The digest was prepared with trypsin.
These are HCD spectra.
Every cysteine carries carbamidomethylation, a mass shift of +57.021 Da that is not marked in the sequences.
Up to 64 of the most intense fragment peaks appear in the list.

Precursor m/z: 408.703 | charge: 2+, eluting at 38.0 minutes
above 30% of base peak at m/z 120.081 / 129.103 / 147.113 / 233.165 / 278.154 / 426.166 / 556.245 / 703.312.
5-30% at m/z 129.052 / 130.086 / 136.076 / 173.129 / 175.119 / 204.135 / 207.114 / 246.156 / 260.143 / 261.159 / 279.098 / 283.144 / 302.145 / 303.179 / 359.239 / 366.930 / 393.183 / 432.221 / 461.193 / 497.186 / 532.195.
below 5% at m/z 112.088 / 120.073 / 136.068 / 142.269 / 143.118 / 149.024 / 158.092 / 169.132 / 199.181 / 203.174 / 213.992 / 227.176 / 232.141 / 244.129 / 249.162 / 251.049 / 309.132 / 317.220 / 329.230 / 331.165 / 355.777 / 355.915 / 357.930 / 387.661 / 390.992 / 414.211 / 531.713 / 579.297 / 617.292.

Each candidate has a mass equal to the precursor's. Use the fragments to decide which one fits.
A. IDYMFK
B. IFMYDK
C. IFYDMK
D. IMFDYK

Choice C (IFYDMK). Number of matched b and y ions: 2 for A, 4 for B, 6 for C and 2 for D.

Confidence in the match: 0.98
Assignments: 120.081 is imm(F); 129.103 is y1-H2O; 130.086 is y1-NH3; 136.076 is imm(Y); 147.113 is y1; 233.165 is a2; 260.143 is y2-H2O; 261.159 is b2; 278.154 is y2; 279.098 is int. YD; 393.183 is y3; 426.166 is int. FYD; 556.245 is y4; 703.312 is y5